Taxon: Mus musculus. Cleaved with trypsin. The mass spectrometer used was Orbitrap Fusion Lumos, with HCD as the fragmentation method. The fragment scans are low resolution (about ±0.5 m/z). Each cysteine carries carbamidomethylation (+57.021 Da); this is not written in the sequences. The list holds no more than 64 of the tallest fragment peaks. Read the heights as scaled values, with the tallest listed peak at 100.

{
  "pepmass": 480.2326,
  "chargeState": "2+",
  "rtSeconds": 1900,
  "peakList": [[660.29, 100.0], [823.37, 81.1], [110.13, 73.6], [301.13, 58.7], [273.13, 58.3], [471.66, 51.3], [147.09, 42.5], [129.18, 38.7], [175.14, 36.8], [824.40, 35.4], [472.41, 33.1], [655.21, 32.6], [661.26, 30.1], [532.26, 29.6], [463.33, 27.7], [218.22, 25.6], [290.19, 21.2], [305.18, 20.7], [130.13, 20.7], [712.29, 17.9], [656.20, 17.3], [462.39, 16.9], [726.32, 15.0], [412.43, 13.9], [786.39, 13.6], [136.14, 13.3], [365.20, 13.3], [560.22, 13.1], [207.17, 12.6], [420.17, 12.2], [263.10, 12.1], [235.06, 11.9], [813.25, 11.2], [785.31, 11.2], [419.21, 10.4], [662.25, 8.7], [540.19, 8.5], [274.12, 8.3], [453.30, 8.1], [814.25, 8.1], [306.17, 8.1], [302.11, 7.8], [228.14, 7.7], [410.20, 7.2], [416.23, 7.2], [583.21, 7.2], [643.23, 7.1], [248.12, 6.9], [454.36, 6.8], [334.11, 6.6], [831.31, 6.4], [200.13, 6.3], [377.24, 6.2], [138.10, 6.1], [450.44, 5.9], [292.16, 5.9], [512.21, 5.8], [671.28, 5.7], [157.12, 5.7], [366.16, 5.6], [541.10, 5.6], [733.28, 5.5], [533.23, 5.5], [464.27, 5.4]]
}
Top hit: EFGHSPGTK - tentative
Peak annotations:
110.13,imm(H)
147.09,y1
129.18,y1-H2O
655.21,b6
305.18,y3
712.29,b7
656.20,b6+i
813.25,b8
785.31,a8
540.19,b5-H2O
248.12,y2
334.11,b3